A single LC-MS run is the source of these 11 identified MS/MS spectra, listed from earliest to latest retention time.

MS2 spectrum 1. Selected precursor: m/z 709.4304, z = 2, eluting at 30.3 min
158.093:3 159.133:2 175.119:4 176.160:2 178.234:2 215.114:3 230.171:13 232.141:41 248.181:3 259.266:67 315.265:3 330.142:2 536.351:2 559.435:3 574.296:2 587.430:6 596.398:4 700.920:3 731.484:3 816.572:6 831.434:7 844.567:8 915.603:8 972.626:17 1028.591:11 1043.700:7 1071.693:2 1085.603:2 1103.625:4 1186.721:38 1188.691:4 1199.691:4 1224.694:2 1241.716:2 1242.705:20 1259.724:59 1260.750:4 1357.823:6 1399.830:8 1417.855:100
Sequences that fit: {"[TMT6plex]-K[TMT6plex]GSLAGVDGR": "near certain"}
Ion assignments:
| m/z | ion |
|---|---|
| 158.093 | y1-17 |
| 175.119 | y1 |
| 215.114 | y2-17 |
| 230.171 | cleaved tag |
| 232.141 | y2 |
| 330.142 | y3-17 |
| 536.351 | b7^2+ |
| 559.435 | a1 |
| 574.296 | y6 |
| 587.430 | b1 |
| 700.920 | prec-17^2+ |
| 731.484 | b3 |
| 816.572 | a4 |
| 831.434 | y9 |
| 844.567 | b4 |
| 915.603 | b5 |
| 972.626 | b6 |
| 1043.700 | a7 |
| 1071.693 | b7 |
| 1186.721 | b8 |
| 1417.855 | prec |

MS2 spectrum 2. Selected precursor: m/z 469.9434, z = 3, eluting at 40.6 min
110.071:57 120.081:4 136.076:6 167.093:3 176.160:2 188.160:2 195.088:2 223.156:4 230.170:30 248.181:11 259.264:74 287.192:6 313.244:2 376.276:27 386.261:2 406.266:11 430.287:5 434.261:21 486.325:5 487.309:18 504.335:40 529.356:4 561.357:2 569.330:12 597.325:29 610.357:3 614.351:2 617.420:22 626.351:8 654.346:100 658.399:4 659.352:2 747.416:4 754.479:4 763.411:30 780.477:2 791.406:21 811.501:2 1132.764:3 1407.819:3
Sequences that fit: {"[TMT6plex]-GFYGHIQK[TMT6plex]": "near certain"}
Ion assignments:
| m/z | ion |
|---|---|
| 110.071 | imm H |
| 120.081 | imm F |
| 136.076 | imm Y |
| 167.093 | GH-28 internal |
| 195.088 | GH internal |
| 230.170 | cleaved tag |
| 287.192 | b1 |
| 376.276 | y1 |
| 406.266 | a2 |
| 434.261 | b2 |
| 486.325 | y2-18 |
| 487.309 | y2-17 |
| 504.335 | y2 |
| 569.330 | a3 |
| 597.325 | b3 |
| 617.420 | y3 |
| 626.351 | a4 |
| 654.346 | b4 |
| 754.479 | y4 |
| 763.411 | a5 |
| 791.406 | b5 |
| 811.501 | y5 |
| 1407.819 | prec |

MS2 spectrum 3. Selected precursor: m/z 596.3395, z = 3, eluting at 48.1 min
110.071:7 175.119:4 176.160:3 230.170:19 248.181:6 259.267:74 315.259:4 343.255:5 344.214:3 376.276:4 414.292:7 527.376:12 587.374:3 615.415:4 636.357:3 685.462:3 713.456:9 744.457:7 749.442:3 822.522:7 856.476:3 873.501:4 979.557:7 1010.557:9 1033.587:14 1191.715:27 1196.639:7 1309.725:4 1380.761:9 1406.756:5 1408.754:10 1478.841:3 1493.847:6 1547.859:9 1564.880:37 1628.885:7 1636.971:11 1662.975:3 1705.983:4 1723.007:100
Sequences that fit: {"[TMT6plex]-LALWHEEM[Oxidation]K[TMT6plex]R": "very likely"}
Ion assignments:
| m/z | ion |
|---|---|
| 110.071 | imm H |
| 175.119 | y1 |
| 230.170 | cleaved tag |
| 315.259 | a1 |
| 343.255 | b1 |
| 414.292 | b2 |
| 527.376 | b3 |
| 615.415 | y3-64 |
| 685.462 | a4 |
| 713.456 | b4 |
| 744.457 | y4-64 |
| 873.501 | y5-64 |
| 979.557 | b6 |
| 1010.557 | y6-64 |
| 1196.639 | y7-64 |
| 1309.725 | y8-64 |
| 1380.761 | y9-64 |

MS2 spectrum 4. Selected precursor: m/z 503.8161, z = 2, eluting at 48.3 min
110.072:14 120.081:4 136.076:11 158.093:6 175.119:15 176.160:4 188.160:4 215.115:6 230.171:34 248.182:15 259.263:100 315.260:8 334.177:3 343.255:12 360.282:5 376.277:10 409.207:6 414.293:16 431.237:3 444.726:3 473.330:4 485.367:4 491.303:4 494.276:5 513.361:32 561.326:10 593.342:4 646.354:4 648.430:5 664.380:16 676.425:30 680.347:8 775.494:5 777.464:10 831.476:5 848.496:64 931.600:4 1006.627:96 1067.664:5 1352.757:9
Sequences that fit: {"[TMT6plex]-LAVYVGR": "near certain"}
Ion assignments:
| m/z | ion |
|---|---|
| 136.076 | imm Y |
| 158.093 | y1-17 |
| 175.119 | y1 |
| 215.115 | y2-17 |
| 230.171 | cleaved tag |
| 315.260 | a1 |
| 334.177 | AVY internal |
| 343.255 | b1 |
| 414.293 | b2 |
| 485.367 | a3 |
| 494.276 | y4 |
| 513.361 | b3 |
| 593.342 | y5 |
| 648.430 | a4 |
| 664.380 | y6 |
| 676.425 | b4 |
| 775.494 | b5 |
| 1006.627 | prec |

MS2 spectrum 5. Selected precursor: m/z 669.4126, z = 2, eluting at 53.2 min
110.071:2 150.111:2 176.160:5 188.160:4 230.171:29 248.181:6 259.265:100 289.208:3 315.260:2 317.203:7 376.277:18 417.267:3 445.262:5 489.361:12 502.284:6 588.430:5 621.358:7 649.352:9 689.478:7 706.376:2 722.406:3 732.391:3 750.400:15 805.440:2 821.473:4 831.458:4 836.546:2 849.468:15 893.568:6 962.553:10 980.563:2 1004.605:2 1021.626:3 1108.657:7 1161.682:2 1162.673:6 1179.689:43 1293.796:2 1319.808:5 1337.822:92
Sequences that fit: {"[TMT6plex]-SQGFTVIK[TMT6plex]": "near certain"}
Ion assignments:
| m/z | ion |
|---|---|
| 230.171 | cleaved tag |
| 289.208 | a1 |
| 317.203 | b1 |
| 376.277 | y1 |
| 417.267 | a2 |
| 445.262 | b2 |
| 489.361 | y2 |
| 502.284 | b3 |
| 588.430 | y3 |
| 621.358 | a4 |
| 649.352 | b4 |
| 689.478 | y4 |
| 722.406 | a5 |
| 732.391 | b5-18 |
| 750.400 | b5 |
| 821.473 | a6 |
| 831.458 | b6-18 |
| 836.546 | y5 |
| 849.468 | b6 |
| 893.568 | y6 |
| 962.553 | b7 |
| 1004.605 | y7-17 |
| 1021.626 | y7 |
| 1337.822 | prec |

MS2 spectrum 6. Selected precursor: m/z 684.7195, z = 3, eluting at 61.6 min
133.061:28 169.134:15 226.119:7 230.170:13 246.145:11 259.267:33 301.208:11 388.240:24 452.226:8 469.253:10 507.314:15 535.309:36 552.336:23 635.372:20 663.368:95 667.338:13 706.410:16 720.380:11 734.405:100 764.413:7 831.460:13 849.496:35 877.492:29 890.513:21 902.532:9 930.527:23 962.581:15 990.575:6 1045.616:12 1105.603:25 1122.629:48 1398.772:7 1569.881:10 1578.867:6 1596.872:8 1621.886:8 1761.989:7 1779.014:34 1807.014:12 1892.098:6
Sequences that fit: {"[TMT6plex]-ASFQAPVPQSRPTPIIN": "near certain"}
Ion assignments:
| m/z | ion |
|---|---|
| 133.061 | y1 |
| 226.119 | PQ internal |
| 230.170 | cleaved tag |
| 246.145 | y2 |
| 301.208 | b1 |
| 388.240 | b2 |
| 469.253 | PQSR internal |
| 507.314 | a3 |
| 535.309 | b3 |
| 635.372 | a4 |
| 663.368 | b4 |
| 706.410 | a5 |
| 734.405 | b5 |
| 831.460 | b6 |
| 902.532 | a7 |
| 930.527 | b7 |
| 1105.603 | y10-17 |
| 1122.629 | y10 |
| 1398.772 | b11 |
| 1578.867 | b13-18 |
| 1596.872 | b13 |
| 1779.014 | a15 |
| 1807.014 | b15 |

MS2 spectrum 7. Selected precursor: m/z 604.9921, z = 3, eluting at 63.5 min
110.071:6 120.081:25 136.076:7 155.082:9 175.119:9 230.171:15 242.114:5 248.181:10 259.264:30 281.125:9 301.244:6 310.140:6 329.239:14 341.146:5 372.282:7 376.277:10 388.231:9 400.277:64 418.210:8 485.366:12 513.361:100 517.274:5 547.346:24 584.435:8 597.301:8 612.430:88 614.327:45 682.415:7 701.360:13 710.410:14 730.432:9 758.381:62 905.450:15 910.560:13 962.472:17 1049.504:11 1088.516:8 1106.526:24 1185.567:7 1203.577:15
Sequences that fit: {"[TMT6plex]-GLFYPPDPSSM[Oxidation]K[TMT6plex]": "very likely"}
Ion assignments:
| m/z | ion |
|---|---|
| 120.081 | imm F |
| 136.076 | imm Y |
| 230.171 | cleaved tag |
| 310.140 | PPD internal |
| 372.282 | a2 |
| 376.277 | y1 |
| 400.277 | b2 |
| 547.346 | b3 |
| 682.415 | a4 |
| 710.410 | b4 |
| 730.432 | y5-64 |

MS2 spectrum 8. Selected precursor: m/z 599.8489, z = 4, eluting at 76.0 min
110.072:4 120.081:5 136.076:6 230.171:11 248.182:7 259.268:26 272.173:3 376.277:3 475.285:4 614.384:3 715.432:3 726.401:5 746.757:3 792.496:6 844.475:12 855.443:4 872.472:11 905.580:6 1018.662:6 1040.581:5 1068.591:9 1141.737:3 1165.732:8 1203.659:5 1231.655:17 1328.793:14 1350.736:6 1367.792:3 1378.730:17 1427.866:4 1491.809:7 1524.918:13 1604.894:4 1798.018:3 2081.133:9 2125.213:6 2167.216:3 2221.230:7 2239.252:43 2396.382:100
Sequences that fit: {"[TMT6plex]-VEREEPVYFLLYK[TMT6plex]PR": "near certain"}
Ion assignments:
| m/z | ion |
|---|---|
| 120.081 | imm F |
| 136.076 | imm Y |
| 230.171 | cleaved tag |
| 272.173 | y2 |
| 614.384 | b3 |
| 726.401 | b4-17 |
| 792.496 | y4 |
| 844.475 | a5 |
| 855.443 | b5-17 |
| 872.472 | b5 |
| 905.580 | y5 |
| 1018.662 | y6 |
| 1068.591 | b7 |
| 1165.732 | y7 |
| 1203.659 | a8 |
| 1231.655 | b8 |
| 1328.793 | y8 |
| 1350.736 | a9 |
| 1378.730 | b9 |
| 1427.866 | y9 |
| 1491.809 | b10 |
| 1524.918 | y10 |
| 1604.894 | b11 |
| 2125.213 | b13 |
| 2396.382 | prec |

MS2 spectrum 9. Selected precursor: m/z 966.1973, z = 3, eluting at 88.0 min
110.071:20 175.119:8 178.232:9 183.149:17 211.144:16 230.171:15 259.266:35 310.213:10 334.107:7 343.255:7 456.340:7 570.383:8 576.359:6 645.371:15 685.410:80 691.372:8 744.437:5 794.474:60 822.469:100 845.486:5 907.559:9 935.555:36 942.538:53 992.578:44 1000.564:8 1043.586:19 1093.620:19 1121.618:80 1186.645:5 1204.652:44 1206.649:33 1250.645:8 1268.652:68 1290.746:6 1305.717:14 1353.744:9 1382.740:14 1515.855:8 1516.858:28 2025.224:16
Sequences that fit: {"[TMT6plex]-LLNDHLGEM[Oxidation]LPIVYTPTVGTAIQR": "near certain"}
Ion assignments:
| m/z | ion |
|---|---|
| 110.071 | imm H |
| 175.119 | y1 |
| 183.149 | LP-28 internal |
| 211.144 | LP internal |
| 230.171 | cleaved tag |
| 310.213 | PIV internal |
| 334.107 | GEM[Oxidation] internal |
| 343.255 | b1 |
| 456.340 | b2 |
| 570.383 | b3 |
| 645.371 | y6 |
| 685.410 | b4 |
| 691.372 | b10^2+ |
| 744.437 | y7 |
| 794.474 | a5 |
| 822.469 | b5 |
| 845.486 | y8 |
| 907.559 | a6 |
| 935.555 | b6 |
| 942.538 | y9 |
| 992.578 | b7 |
| 1043.586 | y10 |
| 1093.620 | a8 |
| 1121.618 | b8 |
| 1204.652 | b9-64 |
| 1206.649 | y11 |
| 1250.645 | b9-18 |
| 1268.652 | b9 |
| 1305.717 | y12 |
| 1515.855 | y14 |

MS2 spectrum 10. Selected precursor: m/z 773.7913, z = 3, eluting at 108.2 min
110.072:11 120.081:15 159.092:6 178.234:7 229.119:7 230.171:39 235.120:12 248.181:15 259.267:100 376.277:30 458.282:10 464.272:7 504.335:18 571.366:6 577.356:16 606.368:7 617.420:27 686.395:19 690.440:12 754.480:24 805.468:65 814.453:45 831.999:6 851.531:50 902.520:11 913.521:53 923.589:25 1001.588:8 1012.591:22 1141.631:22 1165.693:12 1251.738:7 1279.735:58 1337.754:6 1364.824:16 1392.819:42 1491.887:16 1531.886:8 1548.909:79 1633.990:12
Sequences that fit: {"[TMT6plex]-LDLDQVVELTLPHLQK[TMT6plex]": "near certain"}
Ion assignments:
| m/z | ion |
|---|---|
| 110.072 | imm H |
| 230.171 | cleaved tag |
| 376.277 | y1 |
| 458.282 | b2 |
| 504.335 | y2 |
| 571.366 | b3 |
| 617.420 | y3 |
| 686.395 | b4 |
| 754.480 | y4 |
| 814.453 | b5 |
| 851.531 | y5 |
| 913.521 | b6 |
| 1012.591 | b7 |
| 1141.631 | b8 |
| 1337.754 | b10-18 |
| 1633.990 | y12 |

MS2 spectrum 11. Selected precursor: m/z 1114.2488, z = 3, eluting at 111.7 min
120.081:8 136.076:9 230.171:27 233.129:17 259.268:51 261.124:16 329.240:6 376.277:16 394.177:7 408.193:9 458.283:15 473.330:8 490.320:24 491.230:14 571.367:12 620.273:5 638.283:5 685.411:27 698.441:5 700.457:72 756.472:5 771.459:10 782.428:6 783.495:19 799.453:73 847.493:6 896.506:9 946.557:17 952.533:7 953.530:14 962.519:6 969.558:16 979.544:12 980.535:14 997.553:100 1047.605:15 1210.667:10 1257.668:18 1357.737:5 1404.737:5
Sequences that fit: {"[TMT6plex]-VELNNPTPYFTELTAFYTYM[Oxidation]PINK[TMT6plex]": "near certain"}
Ion assignments:
| m/z | ion |
|---|---|
| 120.081 | imm F |
| 136.076 | imm Y |
| 230.171 | cleaved tag |
| 233.129 | PY-28 internal |
| 261.124 | PY internal |
| 329.240 | b1 |
| 376.277 | y1 |
| 408.193 | PYF internal |
| 458.283 | b2 |
| 490.320 | y2 |
| 571.367 | b3 |
| 638.283 | PYFTE internal |
| 685.411 | b4 |
| 700.457 | y4 |
| 771.459 | a5 |
| 782.428 | b5-17 |
| 783.495 | y5-64 |
| 799.453 | b5 |
| 847.493 | y5 |
| 896.506 | b6 |
| 946.557 | y6-64 |
| 969.558 | a7 |
| 979.544 | b7-18 |
| 980.535 | b7-17 |
| 997.553 | b7 |
| 1047.605 | y7-64 |
| 1210.667 | y8-64 |
| 1257.668 | b9 |
| 1357.737 | y9-64 |
| 1404.737 | b10 |

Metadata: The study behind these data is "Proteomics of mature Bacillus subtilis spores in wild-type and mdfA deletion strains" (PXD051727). The biological source of the sample is Bacillus subtilis PY79. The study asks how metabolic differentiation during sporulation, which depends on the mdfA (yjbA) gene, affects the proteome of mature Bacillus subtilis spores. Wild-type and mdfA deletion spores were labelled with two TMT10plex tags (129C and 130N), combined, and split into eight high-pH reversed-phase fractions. The sample: strain: PY79; material: mature spores; extract: high pH reversed-phase peptide fraction; fraction: 6. Digestion of the proteins employed trypsin. Measured on Orbitrap Fusion.